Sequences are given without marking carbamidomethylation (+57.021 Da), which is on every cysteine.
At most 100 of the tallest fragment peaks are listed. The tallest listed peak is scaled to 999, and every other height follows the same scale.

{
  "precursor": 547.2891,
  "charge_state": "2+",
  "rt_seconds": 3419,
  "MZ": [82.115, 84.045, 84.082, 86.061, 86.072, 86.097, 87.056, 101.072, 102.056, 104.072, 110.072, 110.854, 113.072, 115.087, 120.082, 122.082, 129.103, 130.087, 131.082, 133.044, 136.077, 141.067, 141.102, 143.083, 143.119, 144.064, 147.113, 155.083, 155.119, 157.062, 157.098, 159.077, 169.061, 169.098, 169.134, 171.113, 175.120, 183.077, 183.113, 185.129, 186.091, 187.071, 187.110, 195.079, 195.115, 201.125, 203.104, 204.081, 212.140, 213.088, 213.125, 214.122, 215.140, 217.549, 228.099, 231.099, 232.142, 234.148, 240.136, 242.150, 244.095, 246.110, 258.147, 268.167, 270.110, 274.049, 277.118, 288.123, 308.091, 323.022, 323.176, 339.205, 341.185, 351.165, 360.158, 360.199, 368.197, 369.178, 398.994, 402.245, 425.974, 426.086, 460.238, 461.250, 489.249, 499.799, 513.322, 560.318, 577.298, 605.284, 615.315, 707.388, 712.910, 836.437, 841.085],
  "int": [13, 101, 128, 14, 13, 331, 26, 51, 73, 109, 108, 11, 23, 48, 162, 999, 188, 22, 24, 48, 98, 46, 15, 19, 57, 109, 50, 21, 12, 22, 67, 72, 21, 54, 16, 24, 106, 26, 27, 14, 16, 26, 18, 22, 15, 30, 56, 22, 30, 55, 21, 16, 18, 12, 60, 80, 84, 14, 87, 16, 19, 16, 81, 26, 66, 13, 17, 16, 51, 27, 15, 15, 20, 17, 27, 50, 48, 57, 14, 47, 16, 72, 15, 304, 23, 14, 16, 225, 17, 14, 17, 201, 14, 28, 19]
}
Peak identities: 175.120 [y1] | 232.142 [y2] | 360.199 [y3] | 461.250 [y4] | 560.318 [y5] | 707.388 [y6] | 836.437 [y7] | 157.098 [b2] | 258.147 [b3] | 460.238 [y8-H2O^2] | 240.136 [b3-H2O] | 369.178 [b4-H2O] | 615.315 [b6-H2O] | 129.103 [a2] | 270.110 [int. GTE-H2O] | 288.123 [int. GTE] | 84.045 [imm. E-H2O] | 101.072 [imm. Q] | 102.056 [imm. E] | 120.082 [imm. F]
Putative peptide: VGTEFVTQGR
Probability: 99%
Alternatives: none
Modified residues: none
Chemical formula: C47H76N14O16
Error: +6.6 ppm
Bond coverage: 8 of 9
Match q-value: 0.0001

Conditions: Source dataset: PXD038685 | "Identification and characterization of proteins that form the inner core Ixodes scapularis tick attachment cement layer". The study covers Ixodes scapularis and Oryctolagus cuniculus. Conditions of this sample: extract: urea protein extract, trypsin digest. Cleaved with trypsin. The data come from Q Exactive HF.